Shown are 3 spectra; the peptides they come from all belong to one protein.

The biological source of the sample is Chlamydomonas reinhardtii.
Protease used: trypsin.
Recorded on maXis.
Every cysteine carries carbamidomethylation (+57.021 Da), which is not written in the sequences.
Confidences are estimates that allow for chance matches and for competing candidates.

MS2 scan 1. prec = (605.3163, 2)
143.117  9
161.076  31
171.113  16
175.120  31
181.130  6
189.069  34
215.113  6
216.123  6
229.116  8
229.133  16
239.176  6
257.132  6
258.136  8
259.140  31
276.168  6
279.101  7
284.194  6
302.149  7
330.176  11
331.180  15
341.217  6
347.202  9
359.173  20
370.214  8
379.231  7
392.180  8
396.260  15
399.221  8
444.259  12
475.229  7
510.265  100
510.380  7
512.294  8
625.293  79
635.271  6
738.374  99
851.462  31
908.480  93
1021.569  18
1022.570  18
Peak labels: 143.117 -> LG-CO internal, 161.076 -> a2, 171.113 -> LG internal, 175.120 -> y1, 189.069 -> b2, 229.116 -> ID internal, 259.140 -> y2-NH3, 276.168 -> y2, 284.194 -> LGL internal, 302.149 -> b3, 330.176 -> y3-NH3, 331.180 -> a4, 347.202 -> y3, 359.173 -> b4, 392.180 -> IDY internal, 399.221 -> GLID internal, 510.265 -> y4, 625.293 -> y5, 738.374 -> y6, 851.462 -> y7, 908.480 -> y8, 1021.569 -> y9, 1022.570 -> y9 isotope
Candidates:
  GMLGLIDYATR (firm)

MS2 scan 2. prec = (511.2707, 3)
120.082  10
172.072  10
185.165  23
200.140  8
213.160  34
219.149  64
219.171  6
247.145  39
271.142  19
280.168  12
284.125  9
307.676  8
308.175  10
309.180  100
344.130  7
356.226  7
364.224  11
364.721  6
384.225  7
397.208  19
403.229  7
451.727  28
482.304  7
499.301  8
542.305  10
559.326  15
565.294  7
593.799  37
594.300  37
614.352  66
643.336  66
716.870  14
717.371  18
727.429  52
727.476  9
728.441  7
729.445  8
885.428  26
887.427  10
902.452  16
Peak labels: 120.082 -> immonium F, 172.072 -> GN internal, 219.149 -> a2, 247.145 -> b2, 280.168 -> y4++, 384.225 -> VGNL internal, 403.229 -> b4, 451.727 -> y7++, 542.305 -> y4-NH3, 559.326 -> y4, 565.294 -> y9++, 593.799 -> y10++, 594.300 -> y10++ isotope, 643.336 -> y11++, 716.870 -> y12++, 717.371 -> y12++ isotope, 885.428 -> y7-NH3, 902.452 -> y7
Candidates:
  VFVGNLPMDVRER (firm)

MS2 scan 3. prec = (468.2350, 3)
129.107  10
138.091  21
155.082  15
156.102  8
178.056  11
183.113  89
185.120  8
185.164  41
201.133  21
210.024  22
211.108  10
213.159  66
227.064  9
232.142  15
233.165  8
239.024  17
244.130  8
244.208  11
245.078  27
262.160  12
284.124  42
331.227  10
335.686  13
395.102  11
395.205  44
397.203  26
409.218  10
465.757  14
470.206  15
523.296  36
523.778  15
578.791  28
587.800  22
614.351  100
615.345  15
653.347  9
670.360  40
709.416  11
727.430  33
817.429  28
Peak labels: 211.108 -> b2-H2O, 232.142 -> y2, 335.686 -> y5++, 395.205 -> y3, 409.218 -> y6++, 465.757 -> y7++, 523.296 -> y4, 578.791 -> y9-H2O++, 587.800 -> y9++, 653.347 -> y5-NH3, 670.360 -> y5, 817.429 -> y6
Candidates:
  EVEDLFFKYGR (firm)

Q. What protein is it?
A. RRM domain-containing protein (CHLRE_01g026450v5, A8HQ72).

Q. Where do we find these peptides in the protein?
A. VFVGNLPMDVRER (6-18), EVEDLFFKYGR (19-29), GMLGLIDYATR (206-216).

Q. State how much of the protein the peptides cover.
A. In residues: 35 of 338, or 10%.